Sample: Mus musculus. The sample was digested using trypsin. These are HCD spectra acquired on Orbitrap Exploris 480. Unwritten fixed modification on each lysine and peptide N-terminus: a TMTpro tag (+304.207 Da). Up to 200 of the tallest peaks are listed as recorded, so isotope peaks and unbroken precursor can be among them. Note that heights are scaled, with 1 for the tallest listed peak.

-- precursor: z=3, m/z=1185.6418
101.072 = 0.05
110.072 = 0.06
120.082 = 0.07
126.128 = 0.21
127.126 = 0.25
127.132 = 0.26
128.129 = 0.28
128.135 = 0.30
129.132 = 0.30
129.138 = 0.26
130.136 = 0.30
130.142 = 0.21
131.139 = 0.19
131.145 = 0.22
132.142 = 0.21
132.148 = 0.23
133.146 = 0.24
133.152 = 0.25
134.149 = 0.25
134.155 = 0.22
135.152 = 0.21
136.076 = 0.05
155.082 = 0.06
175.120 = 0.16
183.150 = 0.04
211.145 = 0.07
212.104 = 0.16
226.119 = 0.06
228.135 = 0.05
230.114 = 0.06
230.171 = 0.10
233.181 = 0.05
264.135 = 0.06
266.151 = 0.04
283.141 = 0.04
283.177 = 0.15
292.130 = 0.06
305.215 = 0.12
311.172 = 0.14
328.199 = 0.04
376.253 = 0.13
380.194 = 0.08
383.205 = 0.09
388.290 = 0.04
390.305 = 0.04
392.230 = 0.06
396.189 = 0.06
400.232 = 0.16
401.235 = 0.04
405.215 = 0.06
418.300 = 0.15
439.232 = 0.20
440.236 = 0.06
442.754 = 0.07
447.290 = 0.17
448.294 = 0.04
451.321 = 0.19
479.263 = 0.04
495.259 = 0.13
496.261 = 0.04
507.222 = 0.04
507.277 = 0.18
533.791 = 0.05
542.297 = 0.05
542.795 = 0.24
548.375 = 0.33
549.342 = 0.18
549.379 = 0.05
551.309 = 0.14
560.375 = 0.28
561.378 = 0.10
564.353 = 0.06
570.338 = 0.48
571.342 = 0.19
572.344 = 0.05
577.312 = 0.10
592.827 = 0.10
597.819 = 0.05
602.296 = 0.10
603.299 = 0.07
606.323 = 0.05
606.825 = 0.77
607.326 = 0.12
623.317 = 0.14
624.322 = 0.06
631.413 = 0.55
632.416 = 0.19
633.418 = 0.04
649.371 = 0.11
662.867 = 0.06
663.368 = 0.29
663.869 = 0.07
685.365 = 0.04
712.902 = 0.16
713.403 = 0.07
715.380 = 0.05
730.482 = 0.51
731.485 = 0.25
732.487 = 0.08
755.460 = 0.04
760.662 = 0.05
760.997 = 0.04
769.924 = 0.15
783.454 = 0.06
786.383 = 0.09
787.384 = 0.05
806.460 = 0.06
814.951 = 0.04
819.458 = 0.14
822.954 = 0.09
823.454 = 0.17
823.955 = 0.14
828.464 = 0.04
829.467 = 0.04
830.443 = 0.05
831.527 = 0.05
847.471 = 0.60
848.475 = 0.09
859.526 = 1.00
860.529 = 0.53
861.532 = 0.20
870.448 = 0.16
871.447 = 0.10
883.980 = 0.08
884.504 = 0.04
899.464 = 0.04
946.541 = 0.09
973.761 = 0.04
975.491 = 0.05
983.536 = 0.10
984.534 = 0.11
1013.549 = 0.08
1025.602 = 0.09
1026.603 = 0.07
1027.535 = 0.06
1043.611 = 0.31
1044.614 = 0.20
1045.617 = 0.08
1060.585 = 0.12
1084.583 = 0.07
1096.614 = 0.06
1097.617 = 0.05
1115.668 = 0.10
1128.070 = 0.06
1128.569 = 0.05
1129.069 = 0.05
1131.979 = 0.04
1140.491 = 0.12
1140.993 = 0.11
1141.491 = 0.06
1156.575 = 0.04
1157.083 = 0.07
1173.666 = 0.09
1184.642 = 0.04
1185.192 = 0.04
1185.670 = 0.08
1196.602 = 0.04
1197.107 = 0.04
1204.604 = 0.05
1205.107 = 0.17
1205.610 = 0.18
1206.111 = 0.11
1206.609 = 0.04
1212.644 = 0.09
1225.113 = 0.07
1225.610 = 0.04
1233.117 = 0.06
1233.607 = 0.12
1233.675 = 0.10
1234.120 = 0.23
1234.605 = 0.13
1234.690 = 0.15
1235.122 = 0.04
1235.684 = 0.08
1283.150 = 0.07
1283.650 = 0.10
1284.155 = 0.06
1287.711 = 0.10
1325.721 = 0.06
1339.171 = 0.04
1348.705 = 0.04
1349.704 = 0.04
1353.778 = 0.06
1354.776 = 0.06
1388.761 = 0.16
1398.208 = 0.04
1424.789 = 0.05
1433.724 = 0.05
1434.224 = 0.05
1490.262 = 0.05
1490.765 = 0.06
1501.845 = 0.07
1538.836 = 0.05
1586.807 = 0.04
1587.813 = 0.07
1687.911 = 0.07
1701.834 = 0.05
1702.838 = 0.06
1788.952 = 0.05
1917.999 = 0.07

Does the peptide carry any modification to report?
None.

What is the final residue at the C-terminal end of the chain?
Arginine, i.e. R.

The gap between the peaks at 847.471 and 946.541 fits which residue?
A gap of 99.070 fits valine (V), residue mass 99.068.

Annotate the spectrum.
| m/z | ion |
|---|---|
| 101.07 | immonium Q |
| 110.07 | immonium H |
| 126.13 | reporter ion |
| 127.13 | reporter ion |
| 127.13 | reporter ion |
| 128.13 | reporter ion |
| 128.14 | reporter ion |
| 129.13 | reporter ion |
| 129.14 | reporter ion |
| 130.14 | reporter ion |
| 130.14 | reporter ion |
| 131.14 | reporter ion |
| 131.15 | reporter ion |
| 132.14 | reporter ion |
| 132.15 | reporter ion |
| 133.15 | reporter ion |
| 133.15 | reporter ion |
| 134.15 | reporter ion |
| 134.16 | reporter ion |
| 135.15 | reporter ion |
| 136.08 | immonium Y |
| 175.12 | y1 |
| 305.22 | intact tag |
| 311.17 | internal NVP |
| 390.31 | a1 |
| 392.23 | b4²⁺ |
| 418.30 | b1 |
| 442.75 | b5²⁺ |
| 507.28 | b6²⁺ |
| 533.79 | b7-H2O²⁺ |
| 542.80 | b7²⁺ |
| 549.34 | b2 |
| 564.35 | y4 |
| 597.82 | b8-H2O²⁺ |
| 606.83 | b8²⁺ |
| 607.33 | b8²⁺ 13C |
| 663.37 | b9²⁺ |
| 663.87 | b9²⁺ 13C |
| 712.90 | b10²⁺ |
| 713.40 | b10²⁺ 13C |
| 755.46 | a4 |
| 769.92 | b11²⁺ |
| 783.45 | b4 |
| 819.46 | b12²⁺ |
| 829.47 | y7-H2O |
| 830.44 | y7-NH3 |
| 847.47 | y7 |
| 848.48 | y7 13C |
| 883.98 | b13²⁺ |
| 884.50 | b5 |
| 946.54 | y8 |
| 1013.55 | b6 |
| 1027.54 | b16²⁺ |
| 1060.59 | y9 |
| 1084.58 | b7 |
| 1173.67 | y10 |
| 1184.64 | a8 |
| 1212.64 | b8 |
| 1287.71 | y11 |
| 1325.72 | b9 |
| 1388.76 | y12 |
| 1424.79 | b10 |
| 1501.85 | y13 |
| 1538.84 | b11 |
| 1687.91 | y15 |
| 1788.95 | y16 |
| 1918.00 | y17 |

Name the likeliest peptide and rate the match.
IMPHTEAQIVNVETGELTNLNVPGELYIR
Probability correct: 99%

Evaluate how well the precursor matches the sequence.
Since the calculated m/z is 1185.6331, the error works out to +7.3 ppm.

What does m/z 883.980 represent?
It is b13²⁺ at m/z 883.980: the first 13 residues (IMPHTEAQIVNVE), charge 2+.

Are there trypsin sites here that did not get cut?
Count: 0.